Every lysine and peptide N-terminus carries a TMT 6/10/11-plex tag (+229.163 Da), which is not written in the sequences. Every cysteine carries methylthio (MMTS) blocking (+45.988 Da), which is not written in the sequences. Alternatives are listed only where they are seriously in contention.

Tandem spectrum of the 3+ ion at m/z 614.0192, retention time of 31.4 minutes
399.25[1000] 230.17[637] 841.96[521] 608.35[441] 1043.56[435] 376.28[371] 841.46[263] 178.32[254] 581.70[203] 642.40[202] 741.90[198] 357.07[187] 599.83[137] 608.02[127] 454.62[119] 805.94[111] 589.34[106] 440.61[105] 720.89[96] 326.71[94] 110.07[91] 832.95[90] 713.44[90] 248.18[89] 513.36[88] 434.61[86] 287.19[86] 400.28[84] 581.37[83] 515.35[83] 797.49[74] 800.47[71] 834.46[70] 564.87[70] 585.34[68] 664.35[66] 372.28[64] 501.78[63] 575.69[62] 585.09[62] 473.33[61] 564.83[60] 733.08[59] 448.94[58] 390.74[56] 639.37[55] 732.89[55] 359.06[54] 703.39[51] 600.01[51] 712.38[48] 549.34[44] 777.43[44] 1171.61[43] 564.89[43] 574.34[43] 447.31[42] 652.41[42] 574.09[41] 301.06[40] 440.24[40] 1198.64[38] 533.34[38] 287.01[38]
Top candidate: GLLEASQDGAHRK
Match confidence: very strong, 99%
Formula: C73[13C]8H136N22[15N]2O24 | Monoisotopic mass: 1839.0368 Da | Share of listed intensity explained: 56% | Bonds covered: 9 of 12 | Protein: Protein-cysteine N-palmitoyltransferase HHAT-like protein (Hhatl, Q9D1G3) | Measured neutral mass: 1839.036 Da | Stretches of unproven order: Q7-D8, G9-A10, H11-R12
Annotated peaks: Imm-H 110.07; tag ion 230.17; b1 287.19; y3-17(2+) 326.71; a2 372.28; y1 376.28; y5-17(2+) 390.74; y5(2+) 399.25; b2 400.28; b3 513.36; y2-17 515.35; y9(2+) 599.83; prec-18(3+) 608.02; prec-17(3+) 608.35; b4 642.40; y3-17 652.41; y10(2+) 664.35; y11-17(2+) 712.38; b5 713.44; y11(2+) 720.89; b12(2+) 732.89; y12(2+) 777.43; y5 797.49; b6 800.47; b8 1043.56; b10 1171.61; y9 1198.64

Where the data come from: Organism: Mus musculus. enzyme=trypsin. Instrument of acquisition: Orbitrap Fusion Lumos.